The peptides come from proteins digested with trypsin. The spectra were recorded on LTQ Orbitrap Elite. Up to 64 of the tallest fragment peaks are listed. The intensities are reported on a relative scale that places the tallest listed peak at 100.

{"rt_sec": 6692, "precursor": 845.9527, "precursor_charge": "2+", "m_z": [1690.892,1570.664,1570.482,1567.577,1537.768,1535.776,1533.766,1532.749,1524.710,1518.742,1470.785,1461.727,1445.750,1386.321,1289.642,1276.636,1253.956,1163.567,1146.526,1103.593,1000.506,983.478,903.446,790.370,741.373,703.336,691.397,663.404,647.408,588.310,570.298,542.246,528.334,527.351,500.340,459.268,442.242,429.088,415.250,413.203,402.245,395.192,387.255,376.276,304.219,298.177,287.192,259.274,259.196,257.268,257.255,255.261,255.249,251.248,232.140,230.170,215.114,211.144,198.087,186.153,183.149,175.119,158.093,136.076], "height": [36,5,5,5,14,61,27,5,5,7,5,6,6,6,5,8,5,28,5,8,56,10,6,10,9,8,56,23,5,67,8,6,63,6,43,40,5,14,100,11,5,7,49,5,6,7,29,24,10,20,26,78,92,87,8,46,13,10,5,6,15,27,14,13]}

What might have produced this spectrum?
{"(+229.16)-GQIYPLSDEGGLGR": "99%"}

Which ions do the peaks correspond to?
m/z 136.076: imm(Y)
m/z 158.093: y1-17
m/z 175.119: y1
m/z 183.149: internal-PL-28
m/z 211.144: internal-PL
m/z 215.114: y2-17
m/z 230.170: intact tag
m/z 232.140: y2
m/z 259.196: a1
m/z 287.192: b1
m/z 298.177: internal-PLS
m/z 387.255: a2
m/z 402.245: y4
m/z 413.203: internal-PLSD
m/z 415.250: b2
m/z 442.242: y5-17
m/z 459.268: y5
m/z 500.340: a3
m/z 528.334: b3
m/z 542.246: internal-PLSDE
m/z 570.298: y6-18
m/z 588.310: y6
m/z 663.404: a4
m/z 691.397: b4
m/z 703.336: y7
m/z 790.370: y8
m/z 903.446: y9
m/z 983.478: y10-17
m/z 1000.506: y10
m/z 1103.593: b8
m/z 1163.567: y11
m/z 1690.892: precursor

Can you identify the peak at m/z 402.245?
mz=402.245; ion=y4; description=the last 4 residues (GLGR), charge 1+

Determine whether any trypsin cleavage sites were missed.
Zero missed sites.

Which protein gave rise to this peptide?
Galactocerebrosidase (A0A3Q2CBM6), residues 25 to 38 (not unique: other genes encoding it, 1).